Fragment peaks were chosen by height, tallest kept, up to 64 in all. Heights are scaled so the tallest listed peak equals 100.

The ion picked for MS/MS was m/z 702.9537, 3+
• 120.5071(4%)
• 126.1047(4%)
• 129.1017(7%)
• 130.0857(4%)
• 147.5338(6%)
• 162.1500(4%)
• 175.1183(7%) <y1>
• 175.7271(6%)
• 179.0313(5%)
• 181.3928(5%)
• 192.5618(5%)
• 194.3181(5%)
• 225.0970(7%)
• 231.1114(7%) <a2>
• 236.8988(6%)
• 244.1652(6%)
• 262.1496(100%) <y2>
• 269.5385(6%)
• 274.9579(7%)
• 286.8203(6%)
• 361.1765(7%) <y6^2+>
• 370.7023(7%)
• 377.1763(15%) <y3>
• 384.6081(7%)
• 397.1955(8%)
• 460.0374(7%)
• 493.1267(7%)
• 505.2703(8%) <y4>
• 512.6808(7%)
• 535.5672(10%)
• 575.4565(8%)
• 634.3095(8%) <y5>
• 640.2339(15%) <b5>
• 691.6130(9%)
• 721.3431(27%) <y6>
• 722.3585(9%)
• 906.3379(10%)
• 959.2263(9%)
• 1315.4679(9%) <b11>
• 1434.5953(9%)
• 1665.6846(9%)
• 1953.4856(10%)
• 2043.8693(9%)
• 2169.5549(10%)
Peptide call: (pyro)-QFEDHQSSEEDASEKDSR, very likely
Calculated mass: 2105.8410 Da
Matched intensity: 46%
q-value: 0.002
Taxon: Saccharomyces cerevisiae
Measured neutral mass: 2105.839 Da
Residues the ladder does not order: Q1-H5, Q6-D11

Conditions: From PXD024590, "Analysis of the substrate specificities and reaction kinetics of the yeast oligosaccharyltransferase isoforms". Sample source (organism): Saccharomyces cerevisiae. The sample: strain: BY4742 derivative; material: purified oligosaccharyltransferase complex; genotype: OST3 complex only (ost6 deletion, OST3 overexpression, OST4-1D4 tag); extract: tryptic peptides, EndoH deglycosylated. The proteins underwent trypsin digestion. These are HCD spectra acquired on Q Exactive.